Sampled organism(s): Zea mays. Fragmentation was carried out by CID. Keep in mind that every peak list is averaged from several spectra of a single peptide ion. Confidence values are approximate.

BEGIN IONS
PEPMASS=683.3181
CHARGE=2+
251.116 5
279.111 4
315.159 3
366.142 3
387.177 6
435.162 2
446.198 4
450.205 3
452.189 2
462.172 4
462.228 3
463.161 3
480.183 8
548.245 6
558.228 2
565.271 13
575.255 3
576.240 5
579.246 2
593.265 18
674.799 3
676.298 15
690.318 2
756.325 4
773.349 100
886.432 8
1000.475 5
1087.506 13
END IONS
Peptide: FMSNLPPESMGR [0.99]
Modifications: none
Chemical formula: C58H92N16O18S2
Matched intensity: 95%
Bonds covered: 7 of 11
Residues whose order the peaks leave open: F1-M2, S9-R12
Assignments: 251.116 [a2] | 279.111 [b2] | 315.159 [int SNL] | 366.142 [b3] | 387.177 [y7²⁺] | 446.198 [int MSNL] | 450.205 [y4] | 452.189 [a4] | 462.172 [b4-H2O] | 463.161 [b4-NH3] | 480.183 [b4] | 565.271 [a5] | 575.255 [b5-H2O] | 576.240 [b5-NH3] | 579.246 [y5] | 593.265 [b5] | 674.799 [parent-NH3²⁺] | 676.298 [y6] | 690.318 [b6] | 756.325 [y7-NH3] | 773.349 [y7] | 886.432 [y8] | 1000.475 [y9] | 1087.506 [y10]